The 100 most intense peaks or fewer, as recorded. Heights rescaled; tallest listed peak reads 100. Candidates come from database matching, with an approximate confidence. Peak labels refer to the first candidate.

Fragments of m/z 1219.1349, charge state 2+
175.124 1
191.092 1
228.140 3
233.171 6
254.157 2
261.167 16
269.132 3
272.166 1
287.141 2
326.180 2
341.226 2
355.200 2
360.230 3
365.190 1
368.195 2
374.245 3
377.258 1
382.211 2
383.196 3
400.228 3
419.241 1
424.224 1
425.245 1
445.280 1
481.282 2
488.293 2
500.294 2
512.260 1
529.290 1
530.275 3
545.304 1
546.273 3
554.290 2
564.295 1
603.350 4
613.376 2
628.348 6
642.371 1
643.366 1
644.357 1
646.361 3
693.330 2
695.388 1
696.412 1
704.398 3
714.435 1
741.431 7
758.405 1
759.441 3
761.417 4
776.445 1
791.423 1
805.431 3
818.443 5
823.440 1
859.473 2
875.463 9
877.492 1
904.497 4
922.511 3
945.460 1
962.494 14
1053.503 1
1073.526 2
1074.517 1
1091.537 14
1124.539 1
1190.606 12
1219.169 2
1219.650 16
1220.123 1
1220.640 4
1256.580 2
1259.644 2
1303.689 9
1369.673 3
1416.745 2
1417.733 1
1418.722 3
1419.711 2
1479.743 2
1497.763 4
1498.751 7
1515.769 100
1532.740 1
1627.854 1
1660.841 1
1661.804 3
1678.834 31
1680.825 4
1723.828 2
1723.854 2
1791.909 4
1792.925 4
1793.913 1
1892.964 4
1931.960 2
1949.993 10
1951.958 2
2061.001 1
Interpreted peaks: 374.245 y3 +NIK, 445.280 y4 +A, 603.350 y6 +GT, 704.398 y7 +T, 761.417 y8 +G, 818.443 y9 +G, 875.463 y10 +G, 962.494 y11 +S, 1091.537 y12 +E, 546.273 y12++, 1190.606 y13 +V, 1303.689 y14 +I, 1418.722 y15 +D, 1515.769 y16 +P, 1678.834 y17 +Y, 1791.909 y18 +L, 1892.964 y19 +T, 1949.993 y20 +G, 360.230 b3 +FLV, 488.293 b4 +Q, 545.304 b5 +G, 646.361 b6 +T, 759.441 b7 +L, 922.511 b8 +Y, 945.460 y11-NH3, 1073.526 y12-H2O, 1497.763 y16-H2O, 1498.751 y16-NH3, 1660.841 y17-H2O, 1661.804 y17-NH3, 1931.960 y20-H2O, 2061.001 y21-NH3, 628.348 b6-H2O, 741.431 b7-H2O, 904.497 b8-H2O, 1792.925 y18 M+1, 1793.913 y18 M+2
Leading candidate: FLVQGTLYPDIVESGGGTGTANIK, 0.99
PTMs: none
Formula: C109H173N27O36
Calculated monoisotopic mass: 2436.2537 Da
Mass error: +0.7 ppm
Matched intensity: 67%
Bond coverage: 18 of 23
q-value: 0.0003
Source protein: GMP synthase [glutamine-hydrolyzing] (guaA, A0ABY3Z181)
Protein positions: 335-358
Protein's organism: Streptomyces rimosus
Neutral mass: 2436.255 Da
Residues whose order the peaks leave open: F1-V3, G19-T20, N22-K24

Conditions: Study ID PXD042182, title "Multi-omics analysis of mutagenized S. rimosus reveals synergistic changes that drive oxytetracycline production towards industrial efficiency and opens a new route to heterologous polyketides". The sample comes from Streptomyces rimosus subsp. rimosus. The sample: material: cells. Proteolysis was carried out with trypsin. The spectra were recorded on Q Exactive HF. Note that fragments of known charge are reported as if singly charged.